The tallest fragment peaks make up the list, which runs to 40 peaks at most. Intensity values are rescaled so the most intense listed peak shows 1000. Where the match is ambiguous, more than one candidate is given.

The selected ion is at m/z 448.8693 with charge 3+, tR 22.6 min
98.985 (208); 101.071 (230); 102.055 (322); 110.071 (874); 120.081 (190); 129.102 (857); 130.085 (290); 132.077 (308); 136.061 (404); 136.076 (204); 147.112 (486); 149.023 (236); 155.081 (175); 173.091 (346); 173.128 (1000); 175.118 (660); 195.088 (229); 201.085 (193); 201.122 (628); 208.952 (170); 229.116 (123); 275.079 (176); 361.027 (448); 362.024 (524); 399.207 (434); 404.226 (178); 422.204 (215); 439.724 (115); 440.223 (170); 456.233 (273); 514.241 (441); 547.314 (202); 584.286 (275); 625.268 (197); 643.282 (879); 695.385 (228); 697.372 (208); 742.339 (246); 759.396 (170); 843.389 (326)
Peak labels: {"y5": 643.28, "immonium H": 110.07, "y1": 175.12, "y4": 514.24, "y3": 399.21, "y7": 843.39, "immonium E": 102.06, "y6": 742.34, "immonium Q": 101.07, "y7^2+": 422.20, "y5-H2O": 625.27, "b2": 275.08}
Best hit: NC[Carbamidomethyl]QVTVEDSHR
Reliability: very strong, 99%
Not ruled out: none
Elemental formula: C52H85N19O21S | Mass error: -2.0 ppm | Intensity explained: 36% | Cleavages seen: 7 of 10 | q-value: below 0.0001 | Protein's organism: Saccharomyces cerevisiae | Precursor neutral mass: 1343.586 Da

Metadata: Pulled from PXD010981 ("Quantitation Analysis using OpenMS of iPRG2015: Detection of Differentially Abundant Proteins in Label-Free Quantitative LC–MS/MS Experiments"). The sample under study is from Saccharomyces cerevisiae. Conditions of this sample: strain: S288c (ATCC 204508); material: tryptic digest of whole cells with spiked-in protein digests; spike-in mixture: sample 1. Digestion: trypsin. Data were collected with HCD fragmentation on Q Exactive.